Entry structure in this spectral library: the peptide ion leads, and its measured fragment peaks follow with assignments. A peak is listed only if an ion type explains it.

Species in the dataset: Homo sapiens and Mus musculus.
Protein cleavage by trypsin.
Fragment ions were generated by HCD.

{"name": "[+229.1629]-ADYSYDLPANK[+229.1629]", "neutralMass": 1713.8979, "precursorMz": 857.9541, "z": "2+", "x": [230.17, 376.27, 944.42, 658.41, 416.23, 666.33, 771.49, 1057.50, 490.32, 273.21, 136.08, 579.29, 169.10], "intensity": [999, 516, 419, 337, 279, 107, 103, 94, 73, 72, 56, 46, 31], "ion": ["cleaved tag", "y1", "b6", "y4", "b2", "b4", "y5", "b7", "y2", "a1", "imm(Y)", "b3", "internal-PA"]}
Conf.: 99%

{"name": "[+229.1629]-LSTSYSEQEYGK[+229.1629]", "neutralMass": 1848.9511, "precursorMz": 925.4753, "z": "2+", "x": [230.17, 343.25, 596.36, 433.30, 315.26, 376.27, 430.28, 618.36, 531.34, 836.44, 1254.59, 853.46, 1070.54, 725.40, 590.37, 781.42, 916.97, 1069.53, 503.34, 997.50, 1125.56, 868.46, 136.07], "intensity": [999, 316, 291, 244, 202, 185, 180, 131, 99, 82, 80, 79, 75, 74, 68, 64, 64, 63, 61, 60, 54, 42, 39], "ion": ["cleaved tag", "b1", "y3", "y2", "a1", "y1", "b2", "b4", "b3", "y5-NH3", "b9", "y5", "y7 isotope", "y4", "a4", "b5", "prec-NH3 2+", "y7", "a3", "b7", "b8", "b6", "imm(Y)"]}
Conf.: 90%

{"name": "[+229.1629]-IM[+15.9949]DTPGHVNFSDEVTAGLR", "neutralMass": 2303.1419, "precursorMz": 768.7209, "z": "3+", "x": [110.07, 860.44, 230.17, 1208.58, 796.44, 541.32, 706.36, 315.26, 947.47, 745.42, 175.12, 605.32, 1308.65, 1307.65, 1094.54, 499.25, 642.37, 616.37, 343.25, 416.26, 1191.56, 209.14, 237.13, 548.79, 832.44, 399.23], "intensity": [999, 746, 725, 702, 600, 383, 369, 344, 323, 314, 306, 293, 278, 267, 259, 242, 241, 209, 203, 114, 108, 83, 75, 73, 68, 66], "ion": ["imm(H)", "b6", "cleaved tag", "y11", "b6-CH4SO", "b3-CH4SO", "b4", "a1", "y9", "y7", "y1", "b3", "y12 isotope", "y12", "y10", "b7 2+", "b4-CH4SO", "y6", "b1", "y4", "y11-NH3", "internal-HV-CO", "internal-HV", "b8 2+", "a6", "y4-NH3"]}
Conf.: 99%

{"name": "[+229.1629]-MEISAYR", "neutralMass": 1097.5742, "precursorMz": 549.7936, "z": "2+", "x": [230.17, 175.12, 690.37, 761.41, 490.25, 136.08, 321.16, 609.34, 603.34, 672.36, 158.09, 361.21, 738.38, 540.79, 743.40, 733.41, 333.22, 462.26, 496.25, 575.34, 409.22, 479.23], "intensity": [999, 480, 352, 320, 297, 296, 175, 166, 160, 140, 135, 116, 108, 103, 99, 86, 82, 62, 57, 47, 36, 35], "ion": ["cleaved tag", "y1", "b4", "b5", "b2", "imm(Y)", "y2-NH3", "y5", "b3", "b4-H2O", "y1-NH3", "b1", "y6", "prec-H2O 2+", "b5-H2O", "a5", "a1", "a2", "y4", "a3", "y3", "y4-NH3"]}
Conf.: 99%